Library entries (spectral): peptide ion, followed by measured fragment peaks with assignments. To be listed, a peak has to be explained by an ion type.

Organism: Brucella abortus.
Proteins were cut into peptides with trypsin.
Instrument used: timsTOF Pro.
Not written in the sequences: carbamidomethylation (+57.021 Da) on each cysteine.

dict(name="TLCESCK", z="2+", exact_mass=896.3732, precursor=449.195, mz_array=[796.330, 683.250, 665.234, 537.143, 523.217, 505.207, 490.193, 398.667, 394.174, 376.160, 342.123, 307.144, 290.081, 248.071], intensity_array=[89, 999, 106, 40, 439, 72, 42, 37, 307, 37, 55, 77, 133, 76], ann=["y6", "y5", "y5-H2O", "internal-CESC", "y4", "y4-H2O", "internal-LCES", "y6 2+", "y3", "y3-H2O", "y5 2+", "y2", "internal-CE", "internal-SC"])
Probability correct: 0.99